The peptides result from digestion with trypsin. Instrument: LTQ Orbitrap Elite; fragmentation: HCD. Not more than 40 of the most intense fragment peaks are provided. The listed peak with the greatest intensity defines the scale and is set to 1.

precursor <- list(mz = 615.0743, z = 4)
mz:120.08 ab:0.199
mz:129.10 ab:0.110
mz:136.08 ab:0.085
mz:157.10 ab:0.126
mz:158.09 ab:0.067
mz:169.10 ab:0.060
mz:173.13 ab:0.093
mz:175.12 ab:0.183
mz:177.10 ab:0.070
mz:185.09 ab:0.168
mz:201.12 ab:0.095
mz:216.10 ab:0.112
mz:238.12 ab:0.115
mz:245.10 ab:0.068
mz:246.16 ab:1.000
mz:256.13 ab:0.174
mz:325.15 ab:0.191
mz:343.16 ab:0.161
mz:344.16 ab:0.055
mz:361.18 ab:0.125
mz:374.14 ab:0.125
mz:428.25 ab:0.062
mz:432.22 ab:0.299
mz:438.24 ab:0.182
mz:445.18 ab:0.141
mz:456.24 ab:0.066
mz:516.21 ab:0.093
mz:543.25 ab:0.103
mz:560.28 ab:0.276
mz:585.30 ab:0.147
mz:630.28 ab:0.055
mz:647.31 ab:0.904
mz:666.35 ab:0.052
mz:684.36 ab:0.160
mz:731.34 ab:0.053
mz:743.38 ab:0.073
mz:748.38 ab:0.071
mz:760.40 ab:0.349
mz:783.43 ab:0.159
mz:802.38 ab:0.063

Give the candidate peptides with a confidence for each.
SPASIEVVKPM(ox)EAASAILSQADAR - 99%

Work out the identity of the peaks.
157.10 -> a2; 158.09 -> y1-NH3; 169.10 -> internal PA; 173.13 -> internal SI-CO; 175.12 -> y1; 185.09 -> b2; 201.12 -> internal SI; 216.10 -> internal SQ; 238.12 -> b3-H2O; 245.10 -> internal PM(ox); 246.16 -> y2; 256.13 -> b3; 325.15 -> b4-H2O; 343.16 -> b4; 344.16 -> y3-NH3; 361.18 -> y3; 374.14 -> internal PM(ox)E; 428.25 -> a5; 432.22 -> y4; 438.24 -> b5-H2O; 445.18 -> internal PM(ox)EA; 456.24 -> b5; 516.21 -> internal PM(ox)EAA; 543.25 -> y5-NH3; 560.28 -> y5; 630.28 -> y6-NH3; 647.31 -> y6; 666.35 -> b7-H2O; 684.36 -> b7; 748.38 -> b15-H2O(2+); 760.40 -> y7; 783.43 -> b8

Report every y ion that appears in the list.
y1, y2, y3, y4, y5, y6 and y7.

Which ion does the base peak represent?
m/z 246.16 is labelled y2, which refers to the last 2 residues (AR), charge 1+.

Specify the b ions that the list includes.
b2, b3, b4, b5, b7 and b8.

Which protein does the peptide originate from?
Guanine nucleotide-binding protein-like 3 (GNL3, Q9BVP2), residues 324 to 347.